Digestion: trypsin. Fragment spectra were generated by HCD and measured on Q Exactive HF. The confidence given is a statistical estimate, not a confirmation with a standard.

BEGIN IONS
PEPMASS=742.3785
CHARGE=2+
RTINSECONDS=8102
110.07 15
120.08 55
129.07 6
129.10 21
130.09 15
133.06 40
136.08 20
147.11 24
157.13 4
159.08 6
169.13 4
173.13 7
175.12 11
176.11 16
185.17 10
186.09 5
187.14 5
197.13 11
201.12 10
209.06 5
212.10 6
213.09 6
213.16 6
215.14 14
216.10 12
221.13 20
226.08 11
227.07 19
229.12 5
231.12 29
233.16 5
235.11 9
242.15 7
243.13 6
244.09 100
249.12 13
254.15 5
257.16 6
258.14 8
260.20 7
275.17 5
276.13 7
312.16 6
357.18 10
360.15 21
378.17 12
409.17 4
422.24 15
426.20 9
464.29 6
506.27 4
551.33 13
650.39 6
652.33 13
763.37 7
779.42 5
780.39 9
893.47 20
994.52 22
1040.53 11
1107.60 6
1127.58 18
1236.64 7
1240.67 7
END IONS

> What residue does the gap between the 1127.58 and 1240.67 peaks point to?
Difference 113.09, in line with leucine or isoleucine (L/I) (residue mass 113.08).

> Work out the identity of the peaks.
* 147.11 = y1
* 275.17 = y2
* 422.24 = y3
* 652.33 = y5
* 780.39 = y6
* 893.47 = y7
* 1040.53 = y8
* 1127.58 = y9
* 1240.67 = y10
* 244.09 = b2
* 357.18 = b3
* 129.10 = y1-H2O
* 130.09 = y1-NH3
* 257.16 = y2-H2O
* 258.14 = y2-NH3
* 763.37 = y6-NH3
* 226.08 = b2-H2O
* 227.07 = b2-NH3
* 426.20 = b4-H2O
* 216.10 = a2
* 173.13 = internal LS-CO
* 201.12 = internal LS
* 235.11 = internal SF
* 242.15 = internal QL
* 276.13 = internal FQ
* 120.08 = imm F

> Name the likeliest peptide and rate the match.
DQLSFLQTEFQK - high
Probably mixed in: FTEITNEVSGFIK [z=2] - b2 249.12, y2 260.20, b3 378.17, y4 464.29, y6 650.39, y9 994.52, y10 1107.60